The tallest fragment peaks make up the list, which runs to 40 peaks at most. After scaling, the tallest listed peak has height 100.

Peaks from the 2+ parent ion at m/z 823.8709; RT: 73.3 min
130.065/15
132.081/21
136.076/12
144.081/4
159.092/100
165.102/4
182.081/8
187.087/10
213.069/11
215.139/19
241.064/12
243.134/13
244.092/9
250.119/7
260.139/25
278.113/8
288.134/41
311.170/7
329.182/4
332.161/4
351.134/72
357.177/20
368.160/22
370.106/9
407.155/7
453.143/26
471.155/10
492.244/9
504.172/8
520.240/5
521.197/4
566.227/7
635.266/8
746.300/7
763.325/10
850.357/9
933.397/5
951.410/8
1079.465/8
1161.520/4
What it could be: {"IENYDQSTQVTWY": "very strong, 99%"}
Modifications: none | Chemical formula: C74H103N17O26 | Precursor error: +0.7 ppm | Backbone bonds with an ion: 10 of 12 | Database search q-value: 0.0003 | Protein: Titin (Ttn, A2ASS6) | Organism: Mus musculus | Neutral mass: 1645.727 Da | Order not fixed by the main ion series: I1-E2, V10-T11
Fragment ions: Imm-W (159.09), int. TW (288.13), int. TW-CO (260.14), y2+ (368.16), b3+ (357.18), a2+ (215.14), b2+ (243.13), Imm-Y (136.08), b6+ (763.33), int. EN (244.09), b7+ (850.36), a4+ (492.24), b8+ (951.41), b5+ (635.27), int. NY (278.11), b9+ (1079.47), y1+ (182.08), b6-NH3+ (746.30), int. NY-CO (250.12), int. ENY (407.16), b8-H2O+ (933.40), b4+ (520.24), a3+ (329.18), int. NYDQ (521.20)

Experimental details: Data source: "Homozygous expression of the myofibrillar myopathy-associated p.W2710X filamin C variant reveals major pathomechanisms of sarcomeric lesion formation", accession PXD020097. Sample source (organism): Mus musculus. Recorded for this sample: material: soleus muscle fiber sarcoplasm, laser-microdissected; extract: tryptic digest. Enzyme used for proteolysis: trypsin. Spectra from Q Exactive.